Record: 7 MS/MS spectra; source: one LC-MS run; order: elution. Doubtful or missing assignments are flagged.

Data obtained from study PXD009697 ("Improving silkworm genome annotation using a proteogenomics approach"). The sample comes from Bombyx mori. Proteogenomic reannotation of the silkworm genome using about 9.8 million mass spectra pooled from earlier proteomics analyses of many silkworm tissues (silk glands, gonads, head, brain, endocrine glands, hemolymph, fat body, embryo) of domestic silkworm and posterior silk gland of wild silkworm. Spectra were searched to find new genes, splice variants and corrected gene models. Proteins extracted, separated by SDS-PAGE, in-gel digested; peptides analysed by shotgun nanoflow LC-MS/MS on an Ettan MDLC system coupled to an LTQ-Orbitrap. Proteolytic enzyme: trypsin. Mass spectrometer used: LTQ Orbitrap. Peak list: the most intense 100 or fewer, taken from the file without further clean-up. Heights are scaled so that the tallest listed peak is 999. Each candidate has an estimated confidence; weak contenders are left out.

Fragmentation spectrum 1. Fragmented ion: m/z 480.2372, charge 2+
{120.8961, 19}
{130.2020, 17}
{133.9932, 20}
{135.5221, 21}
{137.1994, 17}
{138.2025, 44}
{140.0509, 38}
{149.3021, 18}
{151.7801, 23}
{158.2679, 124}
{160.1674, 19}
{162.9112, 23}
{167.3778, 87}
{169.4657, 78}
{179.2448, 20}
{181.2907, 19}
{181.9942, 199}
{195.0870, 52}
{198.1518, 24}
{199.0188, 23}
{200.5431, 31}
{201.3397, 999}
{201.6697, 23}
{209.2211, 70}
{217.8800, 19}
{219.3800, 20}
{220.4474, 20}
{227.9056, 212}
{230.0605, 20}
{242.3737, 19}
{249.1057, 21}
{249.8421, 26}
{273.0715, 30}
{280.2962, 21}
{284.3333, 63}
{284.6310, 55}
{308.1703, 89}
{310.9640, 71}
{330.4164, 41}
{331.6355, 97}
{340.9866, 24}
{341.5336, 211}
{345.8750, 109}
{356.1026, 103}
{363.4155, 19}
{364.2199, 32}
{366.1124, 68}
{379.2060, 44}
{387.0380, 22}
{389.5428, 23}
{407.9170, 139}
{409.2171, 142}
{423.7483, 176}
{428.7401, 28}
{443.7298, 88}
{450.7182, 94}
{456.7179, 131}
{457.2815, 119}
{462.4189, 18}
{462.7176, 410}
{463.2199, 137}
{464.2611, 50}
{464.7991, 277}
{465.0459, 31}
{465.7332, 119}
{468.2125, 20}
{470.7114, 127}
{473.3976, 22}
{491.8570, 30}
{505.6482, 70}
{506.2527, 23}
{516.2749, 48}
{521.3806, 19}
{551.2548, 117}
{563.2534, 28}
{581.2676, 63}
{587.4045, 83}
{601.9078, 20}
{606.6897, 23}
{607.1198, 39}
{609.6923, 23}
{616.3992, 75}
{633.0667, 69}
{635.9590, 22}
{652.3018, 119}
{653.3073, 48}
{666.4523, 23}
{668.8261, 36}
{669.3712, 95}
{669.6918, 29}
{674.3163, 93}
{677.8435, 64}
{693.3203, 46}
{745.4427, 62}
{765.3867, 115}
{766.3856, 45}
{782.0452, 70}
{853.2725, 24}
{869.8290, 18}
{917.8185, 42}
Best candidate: GHLAGDYRA
Match confidence: 35%
Also possible: none of these (prob. 65%)
Matched peaks:
  409.22 y3 +YRA
  581.27 y5 +GD
  652.30 y6 +A
  765.39 y7 +L
  195.09 b2 +GH
  308.17 b3 +L
  379.21 b4 +A
  551.25 b6 +GD
  563.25 y5-H2O
  653.31 y6 isotope
  766.39 y7 isotope

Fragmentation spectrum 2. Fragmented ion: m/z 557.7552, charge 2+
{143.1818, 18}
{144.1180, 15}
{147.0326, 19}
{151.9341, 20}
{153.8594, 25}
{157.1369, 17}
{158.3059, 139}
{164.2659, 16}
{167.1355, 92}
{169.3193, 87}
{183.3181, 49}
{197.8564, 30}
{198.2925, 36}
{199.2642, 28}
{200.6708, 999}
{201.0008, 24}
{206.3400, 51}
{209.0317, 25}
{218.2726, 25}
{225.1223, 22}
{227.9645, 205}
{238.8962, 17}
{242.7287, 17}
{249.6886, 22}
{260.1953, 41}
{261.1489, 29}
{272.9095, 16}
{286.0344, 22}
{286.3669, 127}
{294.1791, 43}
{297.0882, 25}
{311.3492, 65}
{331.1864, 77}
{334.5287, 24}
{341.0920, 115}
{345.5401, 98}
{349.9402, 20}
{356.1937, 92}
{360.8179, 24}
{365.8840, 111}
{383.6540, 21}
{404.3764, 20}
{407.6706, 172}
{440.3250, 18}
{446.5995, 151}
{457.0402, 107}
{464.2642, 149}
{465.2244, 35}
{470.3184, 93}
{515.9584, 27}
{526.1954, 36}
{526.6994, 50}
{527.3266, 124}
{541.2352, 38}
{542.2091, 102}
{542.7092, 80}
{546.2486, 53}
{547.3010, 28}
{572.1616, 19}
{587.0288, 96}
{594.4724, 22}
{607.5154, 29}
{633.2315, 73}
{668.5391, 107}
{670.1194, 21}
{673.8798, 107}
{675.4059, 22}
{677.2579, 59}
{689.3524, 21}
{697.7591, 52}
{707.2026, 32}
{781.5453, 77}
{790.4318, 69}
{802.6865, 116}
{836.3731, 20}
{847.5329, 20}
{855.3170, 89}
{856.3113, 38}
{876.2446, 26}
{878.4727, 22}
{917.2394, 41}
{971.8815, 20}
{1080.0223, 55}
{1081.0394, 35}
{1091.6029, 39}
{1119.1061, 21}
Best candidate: no confident match

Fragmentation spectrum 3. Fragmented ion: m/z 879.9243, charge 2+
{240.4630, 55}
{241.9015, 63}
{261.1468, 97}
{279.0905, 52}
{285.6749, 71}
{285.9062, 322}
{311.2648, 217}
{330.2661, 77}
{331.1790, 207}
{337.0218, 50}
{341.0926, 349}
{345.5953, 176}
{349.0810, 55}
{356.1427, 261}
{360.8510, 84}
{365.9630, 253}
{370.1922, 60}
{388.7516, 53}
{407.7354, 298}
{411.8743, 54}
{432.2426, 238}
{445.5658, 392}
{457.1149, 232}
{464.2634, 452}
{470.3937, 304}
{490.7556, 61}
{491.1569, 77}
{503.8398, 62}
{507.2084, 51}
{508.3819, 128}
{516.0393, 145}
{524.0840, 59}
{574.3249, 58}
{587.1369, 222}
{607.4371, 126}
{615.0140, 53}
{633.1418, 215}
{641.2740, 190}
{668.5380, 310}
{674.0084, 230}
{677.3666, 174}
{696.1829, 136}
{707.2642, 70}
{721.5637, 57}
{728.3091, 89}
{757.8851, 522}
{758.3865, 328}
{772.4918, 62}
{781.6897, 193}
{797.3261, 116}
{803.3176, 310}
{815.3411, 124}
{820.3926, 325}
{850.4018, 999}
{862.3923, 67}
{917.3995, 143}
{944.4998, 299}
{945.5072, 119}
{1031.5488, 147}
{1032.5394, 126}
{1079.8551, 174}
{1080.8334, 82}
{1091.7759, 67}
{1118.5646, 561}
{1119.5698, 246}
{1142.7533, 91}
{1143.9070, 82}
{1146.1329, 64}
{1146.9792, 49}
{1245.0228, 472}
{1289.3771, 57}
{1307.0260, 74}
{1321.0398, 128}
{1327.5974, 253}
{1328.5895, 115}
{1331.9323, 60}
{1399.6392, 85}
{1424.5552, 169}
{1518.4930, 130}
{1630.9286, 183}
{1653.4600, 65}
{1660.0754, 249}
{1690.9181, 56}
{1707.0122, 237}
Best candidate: N[+0.9840]EPEAVSSPTATAAPSTK
Match confidence: 85%
Also possible: none of these (prob. 15%)
Matched peaks:
  432.24 y4
  574.32 y6 +AA
  944.50 y10
  1031.55 y11 +S
  1118.56 y12 +S
  757.89 y16^2
  641.27 b6
  728.31 b7 +S
  815.34 b8 +S
  1327.60 b14
  797.33 b8-H2O
  758.39 y16^2 isotope
  945.51 y10 isotope
  1119.57 y12 isotope
  1328.59 b14 isotope

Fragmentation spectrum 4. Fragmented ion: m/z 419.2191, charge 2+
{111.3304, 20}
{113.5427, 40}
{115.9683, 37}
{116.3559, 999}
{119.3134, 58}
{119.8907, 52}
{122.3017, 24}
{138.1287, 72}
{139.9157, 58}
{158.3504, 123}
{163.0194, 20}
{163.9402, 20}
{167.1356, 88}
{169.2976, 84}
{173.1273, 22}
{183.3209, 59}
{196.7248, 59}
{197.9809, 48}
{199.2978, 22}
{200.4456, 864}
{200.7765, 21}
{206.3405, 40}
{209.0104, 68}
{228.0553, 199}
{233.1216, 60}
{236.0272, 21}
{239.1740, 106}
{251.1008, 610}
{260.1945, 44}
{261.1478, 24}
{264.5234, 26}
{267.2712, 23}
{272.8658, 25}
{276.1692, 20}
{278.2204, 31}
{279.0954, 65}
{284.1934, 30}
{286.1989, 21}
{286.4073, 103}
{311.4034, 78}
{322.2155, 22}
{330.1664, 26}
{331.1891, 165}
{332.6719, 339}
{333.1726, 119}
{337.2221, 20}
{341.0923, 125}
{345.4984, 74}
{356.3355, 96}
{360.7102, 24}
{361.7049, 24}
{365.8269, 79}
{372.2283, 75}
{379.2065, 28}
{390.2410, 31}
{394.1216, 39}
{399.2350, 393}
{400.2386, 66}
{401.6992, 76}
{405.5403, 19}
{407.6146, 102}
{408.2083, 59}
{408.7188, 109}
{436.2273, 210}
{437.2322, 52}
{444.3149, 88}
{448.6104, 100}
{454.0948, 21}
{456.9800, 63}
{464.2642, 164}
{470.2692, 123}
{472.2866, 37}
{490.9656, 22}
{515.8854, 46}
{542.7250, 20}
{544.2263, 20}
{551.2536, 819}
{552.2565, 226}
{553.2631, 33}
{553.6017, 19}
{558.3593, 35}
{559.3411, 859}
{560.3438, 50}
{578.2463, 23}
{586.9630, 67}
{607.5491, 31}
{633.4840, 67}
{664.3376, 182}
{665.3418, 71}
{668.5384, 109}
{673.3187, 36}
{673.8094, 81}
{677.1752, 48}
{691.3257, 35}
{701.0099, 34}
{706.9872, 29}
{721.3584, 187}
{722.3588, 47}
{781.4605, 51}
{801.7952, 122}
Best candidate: N[+0.9840]YN[+0.9840]LALK
Match confidence: 30%
Also possible: none of these (prob. 70%)
Matched peaks:
  260.19 y2 +LK
  444.31 y4 +LA
  559.34 y5 +N[+0.9840]
  361.70 y6^2 +Y
  279.10 b2 +N[+0.9840]Y
  394.12 b3 +N[+0.9840]
  578.25 b5 +LA
  691.33 b6 +L
  673.32 b6-H2O
  251.10 a2
  560.34 y5 isotope

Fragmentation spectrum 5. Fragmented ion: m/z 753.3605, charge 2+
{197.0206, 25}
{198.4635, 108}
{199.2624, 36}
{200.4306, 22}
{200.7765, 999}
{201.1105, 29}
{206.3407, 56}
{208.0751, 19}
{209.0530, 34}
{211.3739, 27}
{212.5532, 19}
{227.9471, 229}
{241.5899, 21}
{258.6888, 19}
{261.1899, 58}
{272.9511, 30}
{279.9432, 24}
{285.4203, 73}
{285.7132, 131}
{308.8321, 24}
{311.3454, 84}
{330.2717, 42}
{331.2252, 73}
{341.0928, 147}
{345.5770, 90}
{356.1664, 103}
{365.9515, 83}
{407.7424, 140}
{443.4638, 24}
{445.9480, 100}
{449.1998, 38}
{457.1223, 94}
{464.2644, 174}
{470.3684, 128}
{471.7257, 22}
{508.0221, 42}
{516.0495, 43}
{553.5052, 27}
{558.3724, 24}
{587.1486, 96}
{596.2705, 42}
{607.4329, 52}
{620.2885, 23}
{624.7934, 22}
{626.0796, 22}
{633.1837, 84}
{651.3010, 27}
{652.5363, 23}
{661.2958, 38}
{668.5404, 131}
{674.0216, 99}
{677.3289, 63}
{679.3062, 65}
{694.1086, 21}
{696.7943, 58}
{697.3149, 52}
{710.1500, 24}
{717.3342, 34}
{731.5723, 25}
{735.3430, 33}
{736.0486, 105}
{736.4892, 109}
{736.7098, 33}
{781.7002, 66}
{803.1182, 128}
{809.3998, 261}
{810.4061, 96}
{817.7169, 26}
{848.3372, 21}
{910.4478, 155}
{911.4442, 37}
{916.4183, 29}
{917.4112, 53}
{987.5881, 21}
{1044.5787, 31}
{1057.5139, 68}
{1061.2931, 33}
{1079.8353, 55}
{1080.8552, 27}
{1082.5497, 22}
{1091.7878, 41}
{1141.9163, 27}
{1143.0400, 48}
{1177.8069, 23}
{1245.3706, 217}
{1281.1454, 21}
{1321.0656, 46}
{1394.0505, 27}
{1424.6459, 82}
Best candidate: unidentified

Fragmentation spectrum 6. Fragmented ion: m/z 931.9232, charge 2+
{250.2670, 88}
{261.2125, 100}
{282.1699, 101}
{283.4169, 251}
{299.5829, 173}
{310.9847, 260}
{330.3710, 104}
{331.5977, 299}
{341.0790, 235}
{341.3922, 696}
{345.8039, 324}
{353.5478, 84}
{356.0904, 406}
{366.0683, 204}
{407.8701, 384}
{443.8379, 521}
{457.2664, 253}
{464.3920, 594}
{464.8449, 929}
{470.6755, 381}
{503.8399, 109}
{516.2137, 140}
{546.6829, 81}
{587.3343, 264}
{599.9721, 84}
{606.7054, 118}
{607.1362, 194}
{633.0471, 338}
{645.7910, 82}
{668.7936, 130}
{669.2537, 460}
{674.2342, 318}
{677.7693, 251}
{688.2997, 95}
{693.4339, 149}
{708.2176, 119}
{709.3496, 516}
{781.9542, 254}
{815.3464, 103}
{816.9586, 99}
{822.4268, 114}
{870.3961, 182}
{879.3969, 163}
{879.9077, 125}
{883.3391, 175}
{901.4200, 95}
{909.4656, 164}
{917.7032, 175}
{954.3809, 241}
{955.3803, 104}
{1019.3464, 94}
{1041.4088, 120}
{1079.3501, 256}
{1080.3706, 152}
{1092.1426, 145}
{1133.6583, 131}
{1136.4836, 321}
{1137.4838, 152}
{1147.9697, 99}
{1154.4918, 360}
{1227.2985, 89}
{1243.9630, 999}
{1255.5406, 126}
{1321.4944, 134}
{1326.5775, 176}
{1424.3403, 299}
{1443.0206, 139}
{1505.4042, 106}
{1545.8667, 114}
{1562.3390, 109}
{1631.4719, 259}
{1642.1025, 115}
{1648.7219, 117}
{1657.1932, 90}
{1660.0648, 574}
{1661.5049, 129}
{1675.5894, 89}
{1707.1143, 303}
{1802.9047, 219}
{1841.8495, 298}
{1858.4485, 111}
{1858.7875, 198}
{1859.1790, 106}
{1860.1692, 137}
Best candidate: DLDHSDAEASITAGGIGFS
Match confidence: 90%
Matched peaks:
  709.35 y8
  822.43 y9 +I
  909.47 y10 +S
  883.34 b8
  954.38 b9 +A
  1041.41 b10 +S
  1154.49 b11 +I
  1255.54 b12 +T
  1326.58 b13 +A
  879.40 b18^2
  1136.48 b11-H2O
  870.40 b18-H2O^2
  955.38 b9 isotope
  1137.48 b11-H2O isotope

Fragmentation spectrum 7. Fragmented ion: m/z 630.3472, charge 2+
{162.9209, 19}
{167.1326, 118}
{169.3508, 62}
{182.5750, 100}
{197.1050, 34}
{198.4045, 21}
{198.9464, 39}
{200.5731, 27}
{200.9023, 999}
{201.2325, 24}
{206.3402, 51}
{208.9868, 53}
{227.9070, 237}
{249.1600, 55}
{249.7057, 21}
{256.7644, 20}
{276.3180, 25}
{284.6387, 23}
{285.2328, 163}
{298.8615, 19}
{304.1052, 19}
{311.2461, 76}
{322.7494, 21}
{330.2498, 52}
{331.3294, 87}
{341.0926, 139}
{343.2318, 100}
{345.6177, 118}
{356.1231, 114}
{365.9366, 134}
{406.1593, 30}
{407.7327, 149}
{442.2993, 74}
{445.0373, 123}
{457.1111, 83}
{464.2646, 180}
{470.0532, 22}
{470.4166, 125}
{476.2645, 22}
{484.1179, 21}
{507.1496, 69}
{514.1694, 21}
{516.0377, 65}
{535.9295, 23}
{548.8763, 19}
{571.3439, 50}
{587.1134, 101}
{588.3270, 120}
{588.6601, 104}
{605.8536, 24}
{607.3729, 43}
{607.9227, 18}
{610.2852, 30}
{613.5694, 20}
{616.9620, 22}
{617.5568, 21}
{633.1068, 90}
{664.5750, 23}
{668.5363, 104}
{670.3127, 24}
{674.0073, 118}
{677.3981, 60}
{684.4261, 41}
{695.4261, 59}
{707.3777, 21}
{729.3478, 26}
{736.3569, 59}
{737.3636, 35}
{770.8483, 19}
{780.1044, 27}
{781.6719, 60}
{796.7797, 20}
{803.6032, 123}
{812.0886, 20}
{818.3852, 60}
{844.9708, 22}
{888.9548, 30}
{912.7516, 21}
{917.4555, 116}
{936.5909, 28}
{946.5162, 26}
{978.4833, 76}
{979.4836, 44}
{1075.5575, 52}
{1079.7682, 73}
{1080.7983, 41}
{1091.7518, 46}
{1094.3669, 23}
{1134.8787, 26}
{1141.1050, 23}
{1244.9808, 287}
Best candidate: AIEDFLQ[+0.9840]VPVK
Match confidence: 75%
Also possible: none of these (prob. 25%)
Matched peaks:
  343.23 y3 +PVK
  442.30 y4 +V
  571.34 y5 +Q[+0.9840]
  684.43 y6 +L
  946.52 y8 +DF
  1075.56 y9 +E
  818.39 b7
  917.46 b8 +V
  407.73 y7-NH3^2